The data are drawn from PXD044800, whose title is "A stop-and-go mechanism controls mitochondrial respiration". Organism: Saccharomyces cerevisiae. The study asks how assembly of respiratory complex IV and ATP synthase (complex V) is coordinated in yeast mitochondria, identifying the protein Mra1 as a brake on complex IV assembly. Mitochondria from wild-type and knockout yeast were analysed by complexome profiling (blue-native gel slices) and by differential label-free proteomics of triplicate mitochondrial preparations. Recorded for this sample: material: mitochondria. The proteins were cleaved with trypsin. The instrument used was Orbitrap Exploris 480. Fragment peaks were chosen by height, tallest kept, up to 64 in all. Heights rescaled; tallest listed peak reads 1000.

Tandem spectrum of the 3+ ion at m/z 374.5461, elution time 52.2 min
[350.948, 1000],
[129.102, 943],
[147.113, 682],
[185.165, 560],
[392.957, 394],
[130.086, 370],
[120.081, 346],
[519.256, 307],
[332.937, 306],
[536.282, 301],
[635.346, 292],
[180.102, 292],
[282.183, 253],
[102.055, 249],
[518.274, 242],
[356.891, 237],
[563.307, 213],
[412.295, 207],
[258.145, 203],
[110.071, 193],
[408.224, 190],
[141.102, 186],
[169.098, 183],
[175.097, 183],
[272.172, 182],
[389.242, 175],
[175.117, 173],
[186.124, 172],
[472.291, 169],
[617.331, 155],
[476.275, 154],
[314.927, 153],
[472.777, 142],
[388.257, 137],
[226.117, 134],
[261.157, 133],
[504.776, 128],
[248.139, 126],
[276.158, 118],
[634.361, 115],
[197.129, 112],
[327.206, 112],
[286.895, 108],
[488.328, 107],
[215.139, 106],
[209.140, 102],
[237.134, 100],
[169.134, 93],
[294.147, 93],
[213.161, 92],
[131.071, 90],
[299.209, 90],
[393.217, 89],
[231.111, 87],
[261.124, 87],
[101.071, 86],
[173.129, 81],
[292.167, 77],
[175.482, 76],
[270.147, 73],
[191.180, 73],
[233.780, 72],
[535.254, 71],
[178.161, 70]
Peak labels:
- imm(E), 102.055
- y1-H2O, 129.102
- y1-NH3, 130.086
- b2-H2O^2+, 141.102
- y1, 147.113
- y2-H2O, 258.145
- y2, 276.158
- b2-NH3, 282.183
- b2, 299.209
- y3, 389.242
- b3, 412.295
- y8-CH4SO^2+, 472.777
- y4, 476.275
- y8^2+, 504.776
- y5, 563.307
Hits:
  LK[Carbamidomethyl]IM[Oxidation]SSIEK, 0.80
  [Carbamidomethyl]-LKIM[Oxidation]SSIEK, 0.10
These differ only in where the modification sits.